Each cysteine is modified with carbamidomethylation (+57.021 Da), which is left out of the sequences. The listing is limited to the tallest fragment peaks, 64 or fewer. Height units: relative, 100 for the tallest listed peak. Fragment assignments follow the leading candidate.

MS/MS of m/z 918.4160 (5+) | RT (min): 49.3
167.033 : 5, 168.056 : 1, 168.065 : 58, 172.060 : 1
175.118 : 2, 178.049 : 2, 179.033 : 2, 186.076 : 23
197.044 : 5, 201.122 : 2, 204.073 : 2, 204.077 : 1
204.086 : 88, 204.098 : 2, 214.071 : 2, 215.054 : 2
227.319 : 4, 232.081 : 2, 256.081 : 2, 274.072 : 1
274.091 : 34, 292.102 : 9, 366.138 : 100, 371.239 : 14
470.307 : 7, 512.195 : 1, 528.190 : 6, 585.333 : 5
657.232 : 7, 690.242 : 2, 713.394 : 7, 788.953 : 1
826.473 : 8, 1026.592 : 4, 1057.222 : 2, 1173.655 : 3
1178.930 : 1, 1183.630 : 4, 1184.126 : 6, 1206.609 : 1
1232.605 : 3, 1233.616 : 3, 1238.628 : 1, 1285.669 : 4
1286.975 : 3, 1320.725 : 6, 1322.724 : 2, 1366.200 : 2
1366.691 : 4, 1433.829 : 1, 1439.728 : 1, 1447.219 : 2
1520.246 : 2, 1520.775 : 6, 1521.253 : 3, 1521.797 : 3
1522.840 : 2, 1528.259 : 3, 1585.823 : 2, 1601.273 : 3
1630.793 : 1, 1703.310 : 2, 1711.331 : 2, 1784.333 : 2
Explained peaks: 175.118 [y1 +R], 371.239 [y3 +PV], 470.307 [y4 +V], 585.333 [y5 +D], 713.394 [y6 +Q], 826.473 [y7 +L], 1026.592 [y9 +TV], 1173.655 [y10 +F], 1320.725 [y11 +F], 1238.628 [b11], 168.065 [oxonium HexNAc-2H2O], 186.076 [oxonium HexNAc-H2O], 204.086 [oxonium HexNAc], 274.091 [oxonium NeuAc-H2O], 292.102 [oxonium NeuAc], 366.138 [oxonium HexHexNAc], 512.195 [oxonium HexHexNAcFuc], 528.190 [oxonium Hex2HexNAc], 657.232 [oxonium HexHexNAcNeuAc], 1183.630 [Y1(2+)], 1366.200 [Y3(2+)], 1447.219 [Y4(2+)], 1528.259 [Y5(2+)], 201.122 [LS internal], 1184.126 [Y1(2+) M+1], 1366.691 [Y3(2+) M+1]
ID: VSN(HexNAc5Hex6Fuc1NeuAc1)QTLSLFFTVLQDVPVR (confidence 0.90)
Chemical formula: C192H311N31O96; Theoretical neutral mass: 4587.0407 Da; Precursor mass error: +0.6 ppm; Intensity explained: 82%; Bonds covered: 10 of 18; Neutral mass: 4587.044 Da; Order not shown by the fragments: V1-L8, P17-V18

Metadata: Recorded for this sample: material: plasma. Cleavage enzyme: trypsin. MS/MS fragmentation: HCD.